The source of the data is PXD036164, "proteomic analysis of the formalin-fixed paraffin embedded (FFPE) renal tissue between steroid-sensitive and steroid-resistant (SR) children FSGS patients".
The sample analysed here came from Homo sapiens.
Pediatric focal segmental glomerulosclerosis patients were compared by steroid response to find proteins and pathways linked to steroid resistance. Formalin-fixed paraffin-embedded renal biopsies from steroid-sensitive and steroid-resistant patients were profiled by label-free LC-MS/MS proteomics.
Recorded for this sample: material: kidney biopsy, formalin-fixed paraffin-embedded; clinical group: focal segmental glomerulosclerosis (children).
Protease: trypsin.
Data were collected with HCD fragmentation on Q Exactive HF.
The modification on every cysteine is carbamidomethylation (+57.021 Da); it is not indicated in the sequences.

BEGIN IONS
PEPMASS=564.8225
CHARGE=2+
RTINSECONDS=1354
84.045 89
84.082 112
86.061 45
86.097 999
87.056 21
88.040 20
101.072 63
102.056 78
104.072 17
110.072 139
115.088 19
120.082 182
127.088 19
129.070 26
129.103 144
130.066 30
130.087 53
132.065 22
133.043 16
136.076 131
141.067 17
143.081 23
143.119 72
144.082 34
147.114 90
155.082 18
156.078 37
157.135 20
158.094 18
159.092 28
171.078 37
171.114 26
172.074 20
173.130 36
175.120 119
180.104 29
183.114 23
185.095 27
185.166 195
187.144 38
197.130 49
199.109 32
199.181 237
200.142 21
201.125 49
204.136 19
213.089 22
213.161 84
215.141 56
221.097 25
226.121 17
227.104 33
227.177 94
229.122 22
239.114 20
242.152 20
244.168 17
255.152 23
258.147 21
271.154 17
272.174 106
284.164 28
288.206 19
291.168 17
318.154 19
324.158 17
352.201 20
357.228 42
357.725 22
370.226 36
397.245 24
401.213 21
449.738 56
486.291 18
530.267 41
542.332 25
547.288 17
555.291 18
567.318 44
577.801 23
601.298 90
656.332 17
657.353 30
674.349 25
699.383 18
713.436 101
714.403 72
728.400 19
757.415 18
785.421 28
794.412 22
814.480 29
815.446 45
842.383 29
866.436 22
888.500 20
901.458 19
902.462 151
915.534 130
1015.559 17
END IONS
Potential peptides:
- LLSTLAEEPR (0.99)
Calculated monoisotopic mass: 1127.6186 Da
Error: +10.5 ppm
Backbone bonds with an ion: 7 of 9
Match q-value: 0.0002
Protein match: Nitric oxide synthase 3 (NOS3, P29474)
Observed mass: 1127.630 Da
Order not shown by the fragments: S3-L5
Fragment annotation: 84.045 [immonium E-18], 86.097 [immonium L/I], 102.056 [immonium E], 158.094 [y1-17], 175.120 [y1], 199.181 [a2], 227.177 [b2], 272.174 [y2], 397.245 [b4-18], 401.213 [y3], 530.267 [y4], 601.298 [y5], 902.462 [y8], 1015.559 [y9]